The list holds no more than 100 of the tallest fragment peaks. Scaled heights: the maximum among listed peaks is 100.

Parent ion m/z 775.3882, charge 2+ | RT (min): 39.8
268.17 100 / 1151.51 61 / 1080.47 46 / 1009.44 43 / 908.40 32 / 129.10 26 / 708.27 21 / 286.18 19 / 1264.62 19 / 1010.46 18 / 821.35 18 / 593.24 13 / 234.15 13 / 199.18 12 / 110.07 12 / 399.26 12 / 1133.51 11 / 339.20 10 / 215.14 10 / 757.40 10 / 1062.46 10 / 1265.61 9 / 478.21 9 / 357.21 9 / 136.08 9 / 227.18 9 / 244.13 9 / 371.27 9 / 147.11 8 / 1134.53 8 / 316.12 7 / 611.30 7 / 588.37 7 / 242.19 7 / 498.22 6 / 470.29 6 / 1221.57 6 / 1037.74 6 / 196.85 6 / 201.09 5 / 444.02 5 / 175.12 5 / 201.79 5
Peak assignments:
268.17	b3-18
1151.51	y11
1080.47	y10
1009.44	y9
908.40	y8
129.10	y1-18
708.27	y6
286.18	b3
821.35	y7
593.24	y5
234.15	y2
199.18	int. LI-28
399.26	b4
1133.51	y11-18
215.14	int. TL
1062.46	y10-18
478.21	y4
357.21	int. IAAT
227.18	int. LI
244.13	int. AAT
371.27	a4
147.11	y1
470.29	b5
Proposed peptides: {"ATLIAATSLDDDESK": "99%"}
Mods: none
Elemental formula: C64H108N16O28
Error: +6.4 ppm
Matched intensity: 75%
Backbone bonds with an ion: 11 of 14
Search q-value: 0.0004
From protein: Dynamin-like GTPase MGM1, mitochondrial (MGM1, P32266)
Measured neutral mass: 1548.762 Da
Order taken from the database: A1-L3, D12-E13

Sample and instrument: The sample was sourced from Saccharomyces cerevisiae. Experimental condition: material: mitochondria; genotype: wild type; method: Orbitrap Exploris 480, DDA positive mode. Digestion of the proteins employed trypsin. Ions fragmented via HCD.